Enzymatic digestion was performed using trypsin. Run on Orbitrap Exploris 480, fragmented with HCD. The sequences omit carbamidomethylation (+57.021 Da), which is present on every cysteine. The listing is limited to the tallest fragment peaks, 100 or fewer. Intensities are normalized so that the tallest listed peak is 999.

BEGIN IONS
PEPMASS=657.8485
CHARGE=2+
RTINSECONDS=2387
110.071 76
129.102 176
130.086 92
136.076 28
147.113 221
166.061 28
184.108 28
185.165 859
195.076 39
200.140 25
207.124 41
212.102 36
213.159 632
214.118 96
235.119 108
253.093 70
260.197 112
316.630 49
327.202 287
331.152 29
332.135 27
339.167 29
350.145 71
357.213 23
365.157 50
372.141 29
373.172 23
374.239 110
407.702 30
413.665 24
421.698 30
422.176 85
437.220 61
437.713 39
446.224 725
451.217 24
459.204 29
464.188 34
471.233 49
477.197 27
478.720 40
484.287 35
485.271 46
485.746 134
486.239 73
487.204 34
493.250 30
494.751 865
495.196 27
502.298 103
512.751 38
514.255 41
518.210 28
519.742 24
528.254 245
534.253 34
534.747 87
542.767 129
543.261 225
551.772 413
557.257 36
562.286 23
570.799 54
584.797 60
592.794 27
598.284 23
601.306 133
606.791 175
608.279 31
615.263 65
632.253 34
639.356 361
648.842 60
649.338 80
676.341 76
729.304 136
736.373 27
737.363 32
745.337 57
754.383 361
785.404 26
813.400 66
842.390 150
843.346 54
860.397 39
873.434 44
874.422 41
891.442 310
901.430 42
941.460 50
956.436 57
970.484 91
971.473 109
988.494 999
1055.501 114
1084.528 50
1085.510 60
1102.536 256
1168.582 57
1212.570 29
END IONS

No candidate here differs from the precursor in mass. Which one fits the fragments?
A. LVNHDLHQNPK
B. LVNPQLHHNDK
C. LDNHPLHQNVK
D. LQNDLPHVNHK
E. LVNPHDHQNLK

E, LVNPHDHQNLK. Matches (b and y ions) = 10 for A, 12 for B, 4 for C, 4 for D and 23 for E.

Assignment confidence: 99%
Peak assignments:
mz,ion
147.113,y1
260.197,y2
374.239,y3
502.298,y4
639.356,y5
754.383,y6
891.442,y7
446.224,y7²⁺
988.494,y8
494.751,y8²⁺
1102.536,y9
551.772,y9²⁺
601.306,y10²⁺
213.159,b2
327.202,b3
676.341,b6
813.400,b7
941.460,b8
471.233,b8²⁺
1055.501,b9
528.254,b9²⁺
1168.582,b10
584.797,b10²⁺
129.102,y1-H2O
130.086,y1-NH3
357.213,y3-NH3
484.287,y4-H2O
485.271,y4-NH3
736.373,y6-H2O
737.363,y6-NH3
873.434,y7-H2O
874.422,y7-NH3
437.220,y7-H2O²⁺
437.713,y7-NH3²⁺
970.484,y8-H2O
971.473,y8-NH3
485.746,y8-H2O²⁺
486.239,y8-NH3²⁺
1084.528,y9-H2O
1085.510,y9-NH3
542.767,y9-H2O²⁺
543.261,y9-NH3²⁺
592.794,y10-NH3²⁺
519.742,b9-NH3²⁺
185.165,a2
785.404,a7
648.842,p-H2O²⁺
649.338,p-NH3²⁺
184.108,internal NP-CO
207.124,internal PH-CO
212.102,internal NP
214.118,internal VN
235.119,internal PH
253.093,internal HD
350.145,internal PHD
464.188,internal NPHD
487.204,internal PHDH
493.250,internal HQNL
495.196,internal DHQN
518.210,internal HDHQ
615.263,internal PHDHQ
729.304,internal PHDHQN
110.071,imm H